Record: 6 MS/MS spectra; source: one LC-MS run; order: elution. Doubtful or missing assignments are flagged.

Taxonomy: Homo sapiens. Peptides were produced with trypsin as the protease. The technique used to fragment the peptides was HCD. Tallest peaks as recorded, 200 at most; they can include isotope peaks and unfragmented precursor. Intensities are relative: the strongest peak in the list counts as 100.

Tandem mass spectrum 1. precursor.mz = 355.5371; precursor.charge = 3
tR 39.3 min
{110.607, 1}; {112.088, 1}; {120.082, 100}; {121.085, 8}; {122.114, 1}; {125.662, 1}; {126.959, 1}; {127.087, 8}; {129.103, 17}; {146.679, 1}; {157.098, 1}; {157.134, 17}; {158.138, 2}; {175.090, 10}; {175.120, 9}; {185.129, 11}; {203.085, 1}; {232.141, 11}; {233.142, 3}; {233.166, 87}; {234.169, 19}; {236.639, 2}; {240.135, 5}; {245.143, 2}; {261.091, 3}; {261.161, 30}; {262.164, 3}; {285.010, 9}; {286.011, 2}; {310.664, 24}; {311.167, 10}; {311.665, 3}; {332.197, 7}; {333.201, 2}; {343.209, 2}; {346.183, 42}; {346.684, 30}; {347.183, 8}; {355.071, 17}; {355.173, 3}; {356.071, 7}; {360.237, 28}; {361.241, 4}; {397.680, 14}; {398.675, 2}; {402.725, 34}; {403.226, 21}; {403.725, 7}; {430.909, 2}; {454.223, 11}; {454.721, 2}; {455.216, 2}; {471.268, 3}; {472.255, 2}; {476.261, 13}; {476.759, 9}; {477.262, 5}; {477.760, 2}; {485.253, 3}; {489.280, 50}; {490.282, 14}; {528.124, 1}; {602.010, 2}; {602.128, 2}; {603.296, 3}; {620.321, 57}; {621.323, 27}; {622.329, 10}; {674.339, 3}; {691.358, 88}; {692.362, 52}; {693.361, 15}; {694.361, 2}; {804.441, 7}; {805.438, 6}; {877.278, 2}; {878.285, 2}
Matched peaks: 112.088 -> immonium R-NH3; 120.082 -> immonium F; 121.085 -> immonium F iso1; 157.134 -> internal-LA-CO; 158.138 -> internal-LA-CO iso1; 175.090 -> internal-AM-CO; 175.120 -> y1; 185.129 -> internal-LA; 203.085 -> internal-AM; 232.141 -> y2; 233.142 -> y2 iso1; 233.166 -> a2; 234.169 -> a2 iso1; 245.143 -> y4++; 261.091 -> internal-ME; 261.161 -> b2; 262.164 -> b2 iso1; 310.664 -> y5++; 311.167 -> y5++ iso1; 311.665 -> y5++ iso2; 332.197 -> internal-FLA; 333.201 -> internal-FLA iso1; 343.209 -> y3-NH3; 346.183 -> y6++; 346.684 -> y6++ iso1; 347.183 -> y6++ iso2; 360.237 -> y3; 361.241 -> y3 iso1; 402.725 -> y7++; 403.226 -> y7++ iso1; 403.725 -> y7++ iso2; 471.268 -> y4-H2O; 472.255 -> y4-NH3; 476.261 -> y8++; 476.759 -> y8++ iso1; 477.262 -> y8++ iso2; 477.760 -> y8++ iso3; 489.280 -> y4; 490.282 -> y4 iso1; 603.296 -> y5-NH3; 620.321 -> y5; 621.323 -> y5 iso1; 622.329 -> y5 iso2; 674.339 -> y6-NH3; 691.358 -> y6; 692.362 -> y6 iso1; 693.361 -> y6 iso2; 694.361 -> y6 iso3; 804.441 -> y7; 805.438 -> y7 iso1
Call: LFLAMEKGR (confidence 99%)
Modified residues: none; Chemical formula: C48H81N13O12S; Source protein: Sphingosine kinase 1 (SPHK1, Q9NYA1)

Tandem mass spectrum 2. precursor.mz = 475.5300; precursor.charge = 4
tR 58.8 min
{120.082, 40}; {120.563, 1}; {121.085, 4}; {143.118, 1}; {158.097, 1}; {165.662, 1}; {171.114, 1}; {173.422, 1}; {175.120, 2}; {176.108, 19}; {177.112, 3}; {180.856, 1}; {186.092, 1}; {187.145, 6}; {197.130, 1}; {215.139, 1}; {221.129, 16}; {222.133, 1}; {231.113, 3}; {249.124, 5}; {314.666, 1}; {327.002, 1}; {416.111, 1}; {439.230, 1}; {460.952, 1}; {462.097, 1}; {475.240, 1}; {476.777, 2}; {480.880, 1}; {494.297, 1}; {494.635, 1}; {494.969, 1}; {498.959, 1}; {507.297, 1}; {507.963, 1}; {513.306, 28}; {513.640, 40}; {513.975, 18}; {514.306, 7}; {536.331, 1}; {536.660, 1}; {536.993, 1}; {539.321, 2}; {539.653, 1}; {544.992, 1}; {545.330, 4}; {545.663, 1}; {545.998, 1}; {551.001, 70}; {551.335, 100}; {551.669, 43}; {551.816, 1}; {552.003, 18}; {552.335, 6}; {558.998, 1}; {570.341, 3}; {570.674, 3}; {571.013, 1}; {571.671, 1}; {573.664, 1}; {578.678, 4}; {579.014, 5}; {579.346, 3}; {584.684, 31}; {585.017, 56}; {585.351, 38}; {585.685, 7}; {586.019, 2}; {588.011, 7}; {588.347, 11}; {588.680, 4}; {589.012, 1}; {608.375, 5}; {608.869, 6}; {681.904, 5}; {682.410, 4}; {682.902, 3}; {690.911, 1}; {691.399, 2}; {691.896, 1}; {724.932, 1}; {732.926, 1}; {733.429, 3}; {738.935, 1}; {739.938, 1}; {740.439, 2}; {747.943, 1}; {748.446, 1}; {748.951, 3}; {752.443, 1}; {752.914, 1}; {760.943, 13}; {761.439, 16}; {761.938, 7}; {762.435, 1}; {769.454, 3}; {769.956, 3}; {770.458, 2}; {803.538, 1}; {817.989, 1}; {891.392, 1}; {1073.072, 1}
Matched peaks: 120.082 -> immonium F; 121.085 -> immonium F iso1; 143.118 -> internal-LG-CO; 171.114 -> internal-LG; 175.120 -> y1; 187.145 -> internal-TL-CO; 197.130 -> internal-TL-H2O; 215.139 -> internal-TL; 221.129 -> a2; 222.133 -> a2 iso1; 231.113 -> b2-H2O; 249.124 -> b2; 439.230 -> y3; 494.297 -> y12+++; 494.635 -> y12+++ iso1; 494.969 -> y12+++ iso2; 513.306 -> y13+++; 513.640 -> y13+++ iso1; 513.975 -> y13+++ iso2; 514.306 -> y13+++ iso3; 551.001 -> y14+++; 551.335 -> y9-H2O++; 584.684 -> y15+++; 585.017 -> y15+++ iso1; 585.351 -> y15+++ iso2; 585.685 -> y15+++ iso3; 608.375 -> y10-NH3++; 681.904 -> y11-NH3++; 682.410 -> y11-NH3++ iso1; 760.943 -> y13-NH3++; 761.439 -> y6-H2O; 769.454 -> y13++; 769.956 -> y13++ iso1; 770.458 -> y13++ iso2
Call: FTLGTFLRLAALRTYR (confidence 90%)
Modified residues: none; Chemical formula: C89H143N25O21; Source protein: Sphingosine kinase 1 (SPHK1, Q9NYA1)

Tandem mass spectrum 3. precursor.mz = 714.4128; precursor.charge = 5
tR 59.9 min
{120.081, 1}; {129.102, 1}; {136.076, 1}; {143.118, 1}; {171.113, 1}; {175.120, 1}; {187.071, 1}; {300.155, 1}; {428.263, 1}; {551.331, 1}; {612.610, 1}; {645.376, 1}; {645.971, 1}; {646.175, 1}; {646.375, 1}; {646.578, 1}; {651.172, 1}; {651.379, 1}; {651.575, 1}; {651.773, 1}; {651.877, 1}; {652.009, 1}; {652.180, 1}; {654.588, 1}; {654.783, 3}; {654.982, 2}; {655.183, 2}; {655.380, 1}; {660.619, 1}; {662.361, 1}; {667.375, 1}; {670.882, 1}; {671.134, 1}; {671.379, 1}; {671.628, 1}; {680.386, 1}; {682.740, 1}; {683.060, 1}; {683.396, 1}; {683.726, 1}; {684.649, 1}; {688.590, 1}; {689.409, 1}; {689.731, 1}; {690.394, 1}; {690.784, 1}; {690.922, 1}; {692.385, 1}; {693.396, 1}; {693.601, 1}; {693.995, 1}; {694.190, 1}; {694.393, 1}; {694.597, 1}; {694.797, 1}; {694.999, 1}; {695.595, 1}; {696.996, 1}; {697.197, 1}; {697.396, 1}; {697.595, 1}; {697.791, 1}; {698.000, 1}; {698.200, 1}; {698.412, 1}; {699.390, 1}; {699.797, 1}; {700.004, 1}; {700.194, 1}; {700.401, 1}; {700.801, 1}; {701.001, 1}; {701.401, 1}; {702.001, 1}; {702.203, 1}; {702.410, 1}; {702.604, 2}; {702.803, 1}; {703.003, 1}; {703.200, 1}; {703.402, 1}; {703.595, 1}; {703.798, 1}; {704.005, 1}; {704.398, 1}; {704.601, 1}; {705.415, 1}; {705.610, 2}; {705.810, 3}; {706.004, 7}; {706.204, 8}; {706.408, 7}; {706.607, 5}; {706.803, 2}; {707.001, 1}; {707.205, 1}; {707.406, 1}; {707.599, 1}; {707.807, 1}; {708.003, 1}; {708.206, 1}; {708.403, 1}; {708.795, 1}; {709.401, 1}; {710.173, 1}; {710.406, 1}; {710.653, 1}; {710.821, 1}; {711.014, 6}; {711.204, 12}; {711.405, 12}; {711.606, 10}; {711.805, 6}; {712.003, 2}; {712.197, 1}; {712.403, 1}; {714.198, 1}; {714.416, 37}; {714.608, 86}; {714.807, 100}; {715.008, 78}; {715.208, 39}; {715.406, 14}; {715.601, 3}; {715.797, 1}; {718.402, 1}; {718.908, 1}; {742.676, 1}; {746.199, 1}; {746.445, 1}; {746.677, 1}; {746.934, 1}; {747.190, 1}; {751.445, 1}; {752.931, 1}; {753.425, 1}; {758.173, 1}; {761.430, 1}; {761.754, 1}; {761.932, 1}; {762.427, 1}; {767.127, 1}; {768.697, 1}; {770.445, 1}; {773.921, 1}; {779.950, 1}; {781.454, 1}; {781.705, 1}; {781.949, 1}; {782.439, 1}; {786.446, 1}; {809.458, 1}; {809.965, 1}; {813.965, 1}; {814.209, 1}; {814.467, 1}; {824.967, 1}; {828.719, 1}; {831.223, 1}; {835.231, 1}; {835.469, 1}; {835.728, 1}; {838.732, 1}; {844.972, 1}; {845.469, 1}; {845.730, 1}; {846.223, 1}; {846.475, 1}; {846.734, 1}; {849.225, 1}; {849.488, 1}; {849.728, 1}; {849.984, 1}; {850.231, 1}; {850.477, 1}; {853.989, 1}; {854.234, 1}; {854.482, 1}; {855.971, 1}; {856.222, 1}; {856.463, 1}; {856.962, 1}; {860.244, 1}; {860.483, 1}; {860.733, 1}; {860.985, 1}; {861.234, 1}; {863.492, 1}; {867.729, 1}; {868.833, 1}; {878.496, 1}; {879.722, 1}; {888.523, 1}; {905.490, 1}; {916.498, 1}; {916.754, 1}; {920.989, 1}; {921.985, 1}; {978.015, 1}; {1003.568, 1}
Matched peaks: 120.081 -> immonium F; 136.076 -> immonium Y; 143.118 -> a2; 171.113 -> b2; 175.120 -> y1; 300.155 -> b3; 428.263 -> y4; 551.331 -> y10++; 680.386 -> y29^5; 682.740 -> y18+++; 683.060 -> b18+++; 683.396 -> b18+++ iso1; 683.726 -> b18+++ iso2; 702.410 -> y12-NH3++; 710.821 -> prec-H2O^5; 711.014 -> prec-NH3^5; 714.416 -> prec^5; 752.931 -> y13-NH3++; 761.430 -> y13++; 761.932 -> y13++ iso1; 762.427 -> y13++ iso2; 809.458 -> b14-H2O++; 809.965 -> b14-H2O++ iso1; 844.972 -> b15-H2O++; 845.469 -> b15-NH3++; 853.989 -> b15++; 888.523 -> y8
Call: LGEMRFTLGTFLRLAALRTYRGRLAYLPVGR (confidence 60%); else something unlisted (confidence 40%)

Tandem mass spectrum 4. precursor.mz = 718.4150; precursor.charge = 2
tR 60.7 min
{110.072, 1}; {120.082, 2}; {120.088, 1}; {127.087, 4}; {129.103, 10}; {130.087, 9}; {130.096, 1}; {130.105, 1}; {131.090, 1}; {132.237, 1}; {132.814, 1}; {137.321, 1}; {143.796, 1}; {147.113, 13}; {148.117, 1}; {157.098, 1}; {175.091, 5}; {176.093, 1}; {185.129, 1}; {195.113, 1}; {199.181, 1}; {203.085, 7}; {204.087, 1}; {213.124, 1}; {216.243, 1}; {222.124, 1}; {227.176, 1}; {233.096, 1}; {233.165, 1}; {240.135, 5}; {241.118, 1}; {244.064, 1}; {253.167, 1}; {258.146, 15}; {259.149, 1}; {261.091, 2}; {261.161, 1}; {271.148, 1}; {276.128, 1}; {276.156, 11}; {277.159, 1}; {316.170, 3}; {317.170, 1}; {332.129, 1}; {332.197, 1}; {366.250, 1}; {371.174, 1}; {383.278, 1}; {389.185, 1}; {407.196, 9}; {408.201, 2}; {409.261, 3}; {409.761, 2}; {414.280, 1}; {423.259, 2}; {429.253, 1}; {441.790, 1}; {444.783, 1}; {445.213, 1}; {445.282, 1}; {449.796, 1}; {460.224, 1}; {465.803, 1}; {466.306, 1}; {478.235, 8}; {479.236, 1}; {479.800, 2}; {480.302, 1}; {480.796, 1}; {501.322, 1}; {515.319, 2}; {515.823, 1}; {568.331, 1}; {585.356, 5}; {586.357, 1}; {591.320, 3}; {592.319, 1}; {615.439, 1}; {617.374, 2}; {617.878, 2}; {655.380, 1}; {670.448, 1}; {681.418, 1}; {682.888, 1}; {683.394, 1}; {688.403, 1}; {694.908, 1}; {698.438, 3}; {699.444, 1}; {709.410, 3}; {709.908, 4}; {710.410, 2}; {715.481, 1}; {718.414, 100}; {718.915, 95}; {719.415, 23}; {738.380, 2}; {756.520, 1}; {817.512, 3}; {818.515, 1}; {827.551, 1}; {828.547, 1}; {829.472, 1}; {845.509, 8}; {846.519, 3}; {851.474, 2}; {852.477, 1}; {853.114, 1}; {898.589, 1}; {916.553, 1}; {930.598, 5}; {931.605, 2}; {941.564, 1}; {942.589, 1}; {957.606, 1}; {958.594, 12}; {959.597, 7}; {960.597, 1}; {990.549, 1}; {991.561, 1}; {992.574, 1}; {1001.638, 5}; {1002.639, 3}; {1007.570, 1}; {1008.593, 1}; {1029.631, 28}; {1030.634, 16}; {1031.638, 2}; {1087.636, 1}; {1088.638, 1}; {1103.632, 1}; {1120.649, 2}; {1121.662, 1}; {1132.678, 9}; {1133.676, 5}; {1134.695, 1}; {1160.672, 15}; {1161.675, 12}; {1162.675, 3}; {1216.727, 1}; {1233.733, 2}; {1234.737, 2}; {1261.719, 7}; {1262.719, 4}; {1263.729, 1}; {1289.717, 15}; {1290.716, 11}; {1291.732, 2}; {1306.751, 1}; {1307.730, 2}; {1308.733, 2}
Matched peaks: 120.082 -> immonium F; 129.103 -> y1-H2O; 130.087 -> y1-NH3; 130.105 -> y1-H2O iso1; 131.090 -> y1-NH3 iso1; 147.113 -> y1; 148.117 -> y1 iso1; 175.091 -> a2; 176.093 -> a2 iso1; 185.129 -> internal-LA; 199.181 -> internal-LL-CO; 203.085 -> b2; 204.087 -> b2 iso1; 227.176 -> internal-LL; 233.096 -> internal-ME-CO; 233.165 -> internal-LF-CO; 258.146 -> y2-H2O; 259.149 -> y2-H2O iso1; 261.091 -> internal-ME; 261.161 -> internal-LF; 276.156 -> y2; 277.159 -> y2 iso1; 316.170 -> b3; 317.170 -> b3 iso1; 332.129 -> internal-AME; 332.197 -> internal-FLA; 383.278 -> internal-LLR; 389.185 -> y3-H2O; 407.196 -> y3; 408.201 -> y3 iso1; 423.259 -> b7++; 429.253 -> b4; 445.213 -> internal-LAME; 445.282 -> internal-LFLA; 460.224 -> y4-H2O; 478.235 -> y4; 479.236 -> y4 iso1; 479.800 -> b8++; 480.302 -> b8++ iso1; 515.319 -> b9++; 515.823 -> b9++ iso1; 568.331 -> b5-NH3; 585.356 -> b5; 586.357 -> b5 iso1; 591.320 -> y5; 592.319 -> y5 iso1; 617.374 -> y10++; 617.878 -> y10++ iso1; 670.448 -> a6; 681.418 -> b6-NH3; 698.438 -> b6; 699.444 -> b6 iso1; 709.410 -> prec-H2O++; 709.908 -> prec-H2O++ iso1; 710.410 -> prec-H2O++ iso2; 718.414 -> prec++; 718.915 -> prec++ iso1; 719.415 -> prec++ iso2; 817.512 -> a7; 818.515 -> a7 iso1; 845.509 -> b7; 846.519 -> b7 iso1; 851.474 -> y7; 852.477 -> y7 iso1; 930.598 -> a8; 931.605 -> a8 iso1; 941.564 -> b8-NH3; 958.594 -> b8; 959.597 -> b8 iso1; 960.597 -> b8 iso2; 990.549 -> y8-NH3; 991.561 -> y8-NH3 iso1; 1001.638 -> a9; 1002.639 -> a9 iso1; 1007.570 -> y8; 1029.631 -> b9; 1030.634 -> b9 iso1; 1031.638 -> b9 iso2; 1103.632 -> y9-NH3; 1120.649 -> y9; 1121.662 -> y9 iso1; 1132.678 -> a10; 1133.676 -> a10 iso1; 1160.672 -> b10; 1161.675 -> b10 iso1; 1162.675 -> b10 iso2; 1216.727 -> y10-NH3; 1233.733 -> y10; 1234.737 -> y10 iso1; 1261.719 -> a11; 1262.719 -> a11 iso1; 1263.729 -> a11 iso2; 1289.717 -> b11; 1290.716 -> b11 iso1
Call: AMLLRLFLAMEK (confidence 99%)
Modified residues: none; Chemical formula: C66H114N16O15S2; Source protein: Sphingosine kinase 1 (SPHK1, Q9NYA1)

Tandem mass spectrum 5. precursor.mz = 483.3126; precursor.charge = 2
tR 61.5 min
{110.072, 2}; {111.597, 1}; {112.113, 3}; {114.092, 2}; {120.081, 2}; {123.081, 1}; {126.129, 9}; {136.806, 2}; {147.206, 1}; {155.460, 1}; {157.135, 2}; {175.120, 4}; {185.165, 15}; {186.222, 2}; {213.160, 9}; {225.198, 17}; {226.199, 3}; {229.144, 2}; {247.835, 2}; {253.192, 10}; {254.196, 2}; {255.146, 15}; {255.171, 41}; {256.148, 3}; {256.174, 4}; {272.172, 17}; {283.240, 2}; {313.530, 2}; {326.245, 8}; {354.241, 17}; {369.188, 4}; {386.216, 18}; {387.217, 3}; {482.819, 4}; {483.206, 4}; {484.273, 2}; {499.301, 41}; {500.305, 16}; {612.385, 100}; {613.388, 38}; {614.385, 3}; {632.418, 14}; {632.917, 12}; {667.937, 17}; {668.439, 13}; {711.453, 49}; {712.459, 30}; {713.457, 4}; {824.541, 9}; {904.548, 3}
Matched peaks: 114.092 -> a1; 175.120 -> y1; 185.165 -> internal-LV-CO; 213.160 -> internal-LV; 255.146 -> y2-NH3; 255.171 -> b2; 256.148 -> y2-NH3 iso1; 256.174 -> b2 iso1; 272.172 -> y2; 326.245 -> a3; 354.241 -> b3; 369.188 -> y3-NH3; 386.216 -> y3; 387.217 -> y3 iso1; 499.301 -> y4; 500.305 -> y4 iso1; 612.385 -> y5; 613.388 -> y5 iso1; 711.453 -> y6; 712.459 -> y6 iso1; 713.457 -> y6 iso2; 824.541 -> y7
Call: [+42.0106]-VLVLLNPR (confidence 99%)
Modified residues: acetylation on the N-terminus; Chemical formula: C45H80N12O11; Source protein: Sphingosine kinase 1 (SPHK1, Q9NYA1)

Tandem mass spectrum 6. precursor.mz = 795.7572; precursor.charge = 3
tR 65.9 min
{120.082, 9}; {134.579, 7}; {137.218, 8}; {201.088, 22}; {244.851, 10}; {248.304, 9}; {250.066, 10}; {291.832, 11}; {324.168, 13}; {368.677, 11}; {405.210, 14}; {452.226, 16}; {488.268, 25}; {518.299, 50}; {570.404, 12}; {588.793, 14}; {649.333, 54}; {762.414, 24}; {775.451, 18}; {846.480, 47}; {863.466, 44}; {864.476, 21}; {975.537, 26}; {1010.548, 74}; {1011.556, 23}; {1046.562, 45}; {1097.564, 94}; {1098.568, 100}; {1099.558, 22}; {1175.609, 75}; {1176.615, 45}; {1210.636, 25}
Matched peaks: 120.082 -> immonium F; 201.088 -> internal-AE; 324.168 -> b3; 405.210 -> y3; 452.226 -> b4; 488.268 -> b9++; 518.299 -> y4; 649.333 -> y5; 762.414 -> y6; 775.451 -> b7; 846.480 -> b8; 863.466 -> y7; 864.476 -> y7 iso1; 975.537 -> b9; 1010.548 -> y8; 1011.556 -> y8 iso1; 1046.562 -> b10; 1097.564 -> y9; 1098.568 -> y9 iso1; 1175.609 -> b11; 1176.615 -> b11 iso1; 1210.636 -> y10
Call: SHVQPLLAEAEISFTLMLTER (confidence 99%)
Modified residues: none; Chemical formula: C106H173N27O33S; Source protein: Sphingosine kinase 1 (SPHK1, Q9NYA1)